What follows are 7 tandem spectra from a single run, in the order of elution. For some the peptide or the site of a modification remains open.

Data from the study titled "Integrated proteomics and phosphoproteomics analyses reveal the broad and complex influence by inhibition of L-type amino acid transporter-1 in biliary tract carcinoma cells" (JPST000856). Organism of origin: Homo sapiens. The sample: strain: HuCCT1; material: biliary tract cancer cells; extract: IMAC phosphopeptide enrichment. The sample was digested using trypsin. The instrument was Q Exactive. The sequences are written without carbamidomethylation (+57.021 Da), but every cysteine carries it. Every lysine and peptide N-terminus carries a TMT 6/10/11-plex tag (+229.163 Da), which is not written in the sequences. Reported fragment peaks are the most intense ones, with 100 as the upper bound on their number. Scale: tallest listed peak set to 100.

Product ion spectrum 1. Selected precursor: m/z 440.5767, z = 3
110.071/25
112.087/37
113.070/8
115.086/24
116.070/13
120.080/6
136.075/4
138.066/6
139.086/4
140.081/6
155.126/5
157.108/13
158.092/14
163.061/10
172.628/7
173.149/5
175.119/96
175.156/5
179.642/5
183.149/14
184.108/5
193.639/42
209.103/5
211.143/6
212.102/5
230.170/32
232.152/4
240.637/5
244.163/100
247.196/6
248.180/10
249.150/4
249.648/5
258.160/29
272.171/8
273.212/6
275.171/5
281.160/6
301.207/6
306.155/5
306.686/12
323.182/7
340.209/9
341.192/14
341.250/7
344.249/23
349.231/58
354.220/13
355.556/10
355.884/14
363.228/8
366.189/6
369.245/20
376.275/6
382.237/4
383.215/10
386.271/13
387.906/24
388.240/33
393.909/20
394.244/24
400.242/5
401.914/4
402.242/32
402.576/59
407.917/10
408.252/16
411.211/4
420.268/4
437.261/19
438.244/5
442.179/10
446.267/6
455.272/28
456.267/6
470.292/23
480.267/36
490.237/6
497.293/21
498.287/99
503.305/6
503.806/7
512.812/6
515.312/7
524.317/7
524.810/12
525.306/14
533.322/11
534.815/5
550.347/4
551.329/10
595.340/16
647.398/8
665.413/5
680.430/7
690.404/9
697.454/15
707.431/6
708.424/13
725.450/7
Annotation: 175.119: y(1) +R; 386.271: b(1) +R; 193.639: b(1)^2; 515.312: b(2) +E; 258.160: b(2)^2; 306.686: b(3)^2 +P; 725.450: b(4) +L; 363.228: b(4)^2; 157.108: y(1)-H2O; 158.092: y(1)-NH3; 400.242: y(3)-H3PO4; 249.150: y(4)-H3PO4^2; 498.287: b(2)-NH3; 249.648: b(2)-NH3^2; 595.340: b(3)-NH3; 708.424: b(4)-NH3; 354.220: b(4)-H2O^2; 446.267: b(6)-H3PO4^2; 524.317: b(7)-H3PO4^2; 697.454: a(4); 407.917: prec-H3PO4^3; 112.087: Imm-R-NH3; 230.170: whole tag
Rank 1: REPLPS[Phospho]RR
Certainty: 0.99
Modifications: phosphorylation on S6
Precursor error: +0.7 ppm

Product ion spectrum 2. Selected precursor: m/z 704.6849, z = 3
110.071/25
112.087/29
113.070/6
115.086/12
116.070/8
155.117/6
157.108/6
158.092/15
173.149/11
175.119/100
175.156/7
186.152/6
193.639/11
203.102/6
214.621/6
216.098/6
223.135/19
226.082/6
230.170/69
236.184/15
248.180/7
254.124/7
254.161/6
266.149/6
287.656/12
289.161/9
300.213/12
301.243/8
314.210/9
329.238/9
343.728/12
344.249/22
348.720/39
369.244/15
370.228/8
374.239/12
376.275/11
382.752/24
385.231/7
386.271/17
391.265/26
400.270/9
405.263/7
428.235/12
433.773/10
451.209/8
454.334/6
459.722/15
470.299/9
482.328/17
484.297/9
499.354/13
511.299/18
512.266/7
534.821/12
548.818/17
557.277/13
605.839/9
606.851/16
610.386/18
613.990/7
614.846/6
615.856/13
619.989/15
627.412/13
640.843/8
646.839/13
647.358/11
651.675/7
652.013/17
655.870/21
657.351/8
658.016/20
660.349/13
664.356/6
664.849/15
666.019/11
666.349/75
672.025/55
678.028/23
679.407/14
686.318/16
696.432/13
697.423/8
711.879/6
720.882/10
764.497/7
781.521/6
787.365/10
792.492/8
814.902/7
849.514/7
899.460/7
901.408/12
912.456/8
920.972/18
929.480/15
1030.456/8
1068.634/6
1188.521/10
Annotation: 175.119: y(1) +R; 223.135: y(3)^2 +NR; 287.656: y(4)^2 +E; 459.722: y(7)^2 +NTE; 386.271: b(1) +R; 193.639: b(1)^2; 499.354: b(2) +L; 627.412: b(3) +Q; 314.210: b(3)^2; 157.108: y(1)-H2O; 158.092: y(1)-NH3; 428.235: y(3)-NH3; 214.621: y(3)-NH3^2; 557.277: y(4)-NH3; 686.318: y(5)-NH3; 787.365: y(6)-NH3; 901.408: y(7)-NH3; 451.209: y(7)-NH3^2; 1030.456: y(8)-NH3; 1188.521: y(10)-NH3; 814.902: y(14)-H3PO4^2; 482.328: b(2)-NH3; 610.386: b(3)-NH3; 696.432: b(4)-H3PO4; 348.720: b(4)-H3PO4^2; 405.263: b(5)-H3PO4^2; 433.773: b(6)-H3PO4^2; 484.297: b(7)-H3PO4^2; 548.818: b(8)-H3PO4^2; 605.839: b(9)-H3PO4^2; 720.882: b(11)-H3PO4^2; 672.025: prec-H3PO4^3; 112.087: Imm-R-NH3; 230.170: whole tag
Rank 1: RLQS[Phospho]IGTENTEENRR
Certainty: 0.99
Modifications: phosphorylation on S4
Precursor error: +0.2 ppm

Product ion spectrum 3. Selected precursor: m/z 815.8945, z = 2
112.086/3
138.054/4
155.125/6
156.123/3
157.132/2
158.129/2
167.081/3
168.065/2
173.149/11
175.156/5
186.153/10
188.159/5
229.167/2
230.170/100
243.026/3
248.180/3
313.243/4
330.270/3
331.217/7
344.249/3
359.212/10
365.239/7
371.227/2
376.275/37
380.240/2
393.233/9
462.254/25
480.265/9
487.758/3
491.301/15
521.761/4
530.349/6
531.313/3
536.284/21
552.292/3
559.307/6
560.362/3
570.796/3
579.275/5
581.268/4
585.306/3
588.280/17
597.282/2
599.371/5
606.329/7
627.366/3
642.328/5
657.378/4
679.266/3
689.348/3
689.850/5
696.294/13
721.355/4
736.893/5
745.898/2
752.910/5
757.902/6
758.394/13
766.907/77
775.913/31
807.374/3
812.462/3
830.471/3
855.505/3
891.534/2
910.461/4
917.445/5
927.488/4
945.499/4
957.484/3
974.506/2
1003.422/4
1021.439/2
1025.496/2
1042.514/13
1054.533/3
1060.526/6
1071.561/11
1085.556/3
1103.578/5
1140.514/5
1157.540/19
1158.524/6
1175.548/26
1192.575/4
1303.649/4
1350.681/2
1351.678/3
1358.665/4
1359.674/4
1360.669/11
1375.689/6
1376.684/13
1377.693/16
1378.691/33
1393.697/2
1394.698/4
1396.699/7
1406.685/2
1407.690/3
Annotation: 376.275: y(1) +K; 491.301: y(2) +D; 606.329: y(3) +D; 721.355: y(4) +D; 974.506: y(6) +PR; 487.758: y(6)^2; 1071.561: y(7) +P; 536.284: y(7)^2; 393.233: b(1) +Y; 957.484: y(6)-NH3; 1054.533: y(7)-NH3; 570.796: y(8)-H3PO4^2; 462.254: b(2)-H3PO4; 559.307: b(3)-H3PO4; 812.462: b(5)-H3PO4; 927.488: b(6)-H3PO4; 1042.514: b(7)-H3PO4; 521.761: b(7)-H3PO4^2; 1157.540: b(8)-H3PO4; 579.275: b(8)-H3PO4^2; 365.239: a(1); 766.907: prec-H3PO4^2; 581.268: int PPRDD; 696.294: int PPRDDD; 112.086: Imm-R-NH3; 230.170: whole tag
Rank 1: YS[Phospho]PPRDDDK
Certainty: 0.99
Modifications: phosphorylation on S2
Precursor error: -3.7 ppm

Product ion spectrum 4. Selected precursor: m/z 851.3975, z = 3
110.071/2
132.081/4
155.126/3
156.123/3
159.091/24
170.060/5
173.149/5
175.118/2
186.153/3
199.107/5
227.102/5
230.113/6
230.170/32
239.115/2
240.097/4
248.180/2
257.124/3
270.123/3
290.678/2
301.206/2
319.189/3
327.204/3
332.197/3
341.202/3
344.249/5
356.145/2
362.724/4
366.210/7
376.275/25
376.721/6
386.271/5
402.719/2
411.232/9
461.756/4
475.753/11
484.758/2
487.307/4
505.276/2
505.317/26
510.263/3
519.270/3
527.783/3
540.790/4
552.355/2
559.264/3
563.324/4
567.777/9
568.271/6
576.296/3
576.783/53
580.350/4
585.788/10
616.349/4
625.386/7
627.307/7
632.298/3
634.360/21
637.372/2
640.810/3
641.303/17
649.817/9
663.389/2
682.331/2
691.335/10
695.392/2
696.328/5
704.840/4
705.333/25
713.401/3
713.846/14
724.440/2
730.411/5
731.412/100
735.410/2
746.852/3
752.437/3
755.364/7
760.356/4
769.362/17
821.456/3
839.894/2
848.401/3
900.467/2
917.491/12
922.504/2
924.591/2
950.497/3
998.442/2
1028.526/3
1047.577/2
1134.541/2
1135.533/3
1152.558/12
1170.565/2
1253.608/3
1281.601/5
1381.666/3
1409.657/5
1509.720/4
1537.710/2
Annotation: 376.275: y(1) +K; 505.317: y(2) +E; 634.360: y(3) +E; 731.412: y(4) +P; 366.210: y(4)^2; 917.491: y(5) +W; 386.271: b(1) +R; 580.350: b(3) +GH; 290.678: b(3)^2; 341.202: b(4)^2 +T; 752.437: b(5) +A; 376.721: b(5)^2; 487.307: y(2)-H2O; 616.349: y(3)-H2O; 713.401: y(4)-H2O; 900.467: y(5)-NH3; 1028.526: y(6)-NH3; 563.324: b(3)-NH3; 663.389: b(4)-H2O; 332.197: b(4)-H2O^2; 735.410: b(5)-NH3; 821.456: b(6)-H3PO4; 411.232: b(6)-H3PO4^2; 950.497: b(7)-H3PO4; 475.753: b(7)-H3PO4^2; 519.270: b(8)-H3PO4^2; 1152.558: b(9)-H3PO4; 576.783: b(9)-H3PO4^2; 1281.601: b(10)-H3PO4; 641.303: b(10)-H3PO4^2; 1409.657: b(11)-H3PO4; 705.333: b(11)-H3PO4^2; 1537.710: b(12)-H3PO4; 769.362: b(12)-H3PO4^2; 552.355: a(3); 724.440: a(5); 199.107: int PE-CO; 227.102: int PE; 239.115: int HT; 257.124: int QQ; 356.145: int PEE; 110.071: Imm-H; 159.091: Imm-W; 230.170: whole tag
Rank 1: RGHTAS[Phospho]ESDEQQWPEEK
Certainty: 0.95
Modifications: phosphorylation on S6
Precursor error: -1.5 ppm

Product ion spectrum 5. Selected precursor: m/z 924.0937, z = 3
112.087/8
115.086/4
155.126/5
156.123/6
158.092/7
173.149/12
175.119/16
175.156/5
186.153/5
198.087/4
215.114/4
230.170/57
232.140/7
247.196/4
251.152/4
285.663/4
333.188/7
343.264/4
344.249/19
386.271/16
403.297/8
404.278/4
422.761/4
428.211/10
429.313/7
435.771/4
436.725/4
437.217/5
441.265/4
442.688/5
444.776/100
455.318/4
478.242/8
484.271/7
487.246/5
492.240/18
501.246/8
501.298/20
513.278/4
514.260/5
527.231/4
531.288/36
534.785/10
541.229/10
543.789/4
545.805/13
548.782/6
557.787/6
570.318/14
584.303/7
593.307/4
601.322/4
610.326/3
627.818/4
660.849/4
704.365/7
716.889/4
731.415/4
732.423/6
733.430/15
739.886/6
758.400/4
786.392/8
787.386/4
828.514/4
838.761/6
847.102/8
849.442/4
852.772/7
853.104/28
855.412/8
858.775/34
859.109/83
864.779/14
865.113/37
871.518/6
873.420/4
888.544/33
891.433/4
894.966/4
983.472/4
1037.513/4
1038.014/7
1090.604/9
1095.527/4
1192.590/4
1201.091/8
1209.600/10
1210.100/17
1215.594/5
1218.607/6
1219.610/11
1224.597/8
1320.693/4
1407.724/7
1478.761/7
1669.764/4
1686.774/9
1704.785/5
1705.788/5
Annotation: 175.119: y(1) +R; 232.140: y(2) +G; 333.188: y(3) +T; 531.288: y(5) +PT; 888.544: y(6) +K; 444.776: y(6)^2; 1090.604: y(8) +SD; 545.805: y(8)^2; 610.326: y(9)^2 +E; 1320.693: y(10) +T; 660.849: y(10)^2; 1407.724: y(11) +S; 704.365: y(11)^2; 1478.761: y(12) +A; 739.886: y(12)^2; 386.271: b(1) +R; 501.298: b(2) +D; 251.152: b(2)^2; 442.688: b(5)^2 +S[Phospho]SE; 158.092: y(1)-NH3; 215.114: y(2)-NH3; 513.278: y(5)-H2O; 514.260: y(5)-NH3; 871.518: y(6)-NH3; 435.771: y(6)-H2O^2; 601.322: y(9)-H2O^2; 894.966: y(15)-H3PO4^2; 484.271: b(2)-NH3; 570.318: b(3)-H3PO4; 285.663: b(3)-H3PO4^2; 786.392: b(5)-H3PO4; 541.229: b(7)-H3PO4^2; 891.433: prec-H3PO4^3; 112.087: Imm-R-NH3; 230.170: whole tag
Rank 1: RDS[Phospho]SES[Phospho]QLASTESDKPTTGR
Certainty: 0.80
Close rivals: RDS[Phospho]SESQLAS[Phospho]TESDKPTTGR - 0.15
The doubt is over which residue is modified.

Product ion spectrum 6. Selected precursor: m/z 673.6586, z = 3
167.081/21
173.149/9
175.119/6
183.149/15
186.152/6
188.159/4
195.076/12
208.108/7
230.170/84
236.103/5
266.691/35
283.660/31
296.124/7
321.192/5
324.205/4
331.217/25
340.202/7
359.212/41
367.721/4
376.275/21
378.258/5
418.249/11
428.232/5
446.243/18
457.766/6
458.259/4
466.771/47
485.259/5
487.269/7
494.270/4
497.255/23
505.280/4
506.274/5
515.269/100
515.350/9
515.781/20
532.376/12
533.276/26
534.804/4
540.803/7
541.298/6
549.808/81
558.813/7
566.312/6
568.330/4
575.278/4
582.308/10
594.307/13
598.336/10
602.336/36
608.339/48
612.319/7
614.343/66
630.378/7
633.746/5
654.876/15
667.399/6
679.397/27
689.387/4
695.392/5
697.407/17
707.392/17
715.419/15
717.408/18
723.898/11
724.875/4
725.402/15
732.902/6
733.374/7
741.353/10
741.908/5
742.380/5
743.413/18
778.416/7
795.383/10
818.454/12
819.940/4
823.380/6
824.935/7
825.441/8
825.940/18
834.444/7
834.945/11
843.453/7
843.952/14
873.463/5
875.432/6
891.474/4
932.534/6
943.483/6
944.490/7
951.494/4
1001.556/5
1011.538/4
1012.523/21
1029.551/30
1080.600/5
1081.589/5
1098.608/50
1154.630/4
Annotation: 376.275: y(1) +K; 532.376: y(2) +R; 266.691: y(2)^2; 324.205: y(3)^2 +D; 367.721: y(4)^2 +S; 418.249: y(5)^2 +T; 932.534: y(6) +P; 466.771: y(6)^2; 359.212: b(1) +E; 446.243: b(2) +S; 823.380: b(5) +S[Phospho]PI; 515.350: y(2)-NH3; 630.378: y(3)-NH3; 717.408: y(4)-NH3; 818.454: y(5)-NH3; 457.766: y(6)-H2O^2; 458.259: y(6)-NH3^2; 1001.556: y(7)-H3PO4; 1098.608: y(8)-H3PO4; 549.808: y(8)-H3PO4^2; 654.876: y(10)-H3PO4^2; 428.232: b(2)-H2O; 515.269: b(3)-H3PO4; 612.319: b(4)-H3PO4; 725.402: b(5)-H3PO4; 331.217: a(1); 795.383: a(5); 230.170: whole tag
Rank 1: ESS[Phospho]PIPS[Phospho]PTSDRK
Certainty: 0.99
Modifications: phosphorylation on S3 and phosphorylation on S7
Precursor error: +0.6 ppm

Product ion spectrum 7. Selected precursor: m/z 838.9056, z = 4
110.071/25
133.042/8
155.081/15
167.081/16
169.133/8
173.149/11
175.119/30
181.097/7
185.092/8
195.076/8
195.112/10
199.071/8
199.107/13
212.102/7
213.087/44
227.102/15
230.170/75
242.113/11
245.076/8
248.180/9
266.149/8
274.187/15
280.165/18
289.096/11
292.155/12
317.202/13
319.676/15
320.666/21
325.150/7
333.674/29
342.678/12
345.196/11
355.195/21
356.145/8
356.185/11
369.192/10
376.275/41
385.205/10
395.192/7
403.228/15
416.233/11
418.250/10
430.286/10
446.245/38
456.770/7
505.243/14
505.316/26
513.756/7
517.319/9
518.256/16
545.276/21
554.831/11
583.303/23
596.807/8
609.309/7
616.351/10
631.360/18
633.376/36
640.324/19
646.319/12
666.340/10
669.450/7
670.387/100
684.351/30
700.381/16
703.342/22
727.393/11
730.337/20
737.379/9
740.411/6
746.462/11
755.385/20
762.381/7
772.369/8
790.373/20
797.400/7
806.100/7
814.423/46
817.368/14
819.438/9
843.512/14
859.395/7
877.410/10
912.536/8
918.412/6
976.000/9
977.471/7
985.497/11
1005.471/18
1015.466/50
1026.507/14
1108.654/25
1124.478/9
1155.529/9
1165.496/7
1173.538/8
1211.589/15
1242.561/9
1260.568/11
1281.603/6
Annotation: 175.119: y(1) +R; 403.228: y(3) +VE; 670.387: y(6) +PLG; 985.497: y(9) +AED; 1211.589: y(11) +PE; 317.202: b(1) +S; 446.245: b(2) +E; 583.303: b(3) +H; 292.155: b(3)^2; 684.351: b(4) +T; 342.678: b(4)^2; 755.385: b(5) +A; 819.438: y(13)-H3PO4^2; 976.000: y(16)-H3PO4^2; 1242.561: y(20)-NH3^2; 666.340: b(4)-H2O; 333.674: b(4)-H2O^2; 737.379: b(5)-H2O; 369.192: b(5)-H2O^2; 418.250: a(2); 727.393: a(5); 266.149: int APP; 356.145: int PEE; 110.071: Imm-H; 230.170: whole tag
Rank 1: SEHTAPPPEEPTDKS[Phospho]PEAEDPLGVER
Certainty: 0.85
Close rivals: anything else - 0.15
Modifications: phosphorylation on S15
Precursor error: +0.6 ppm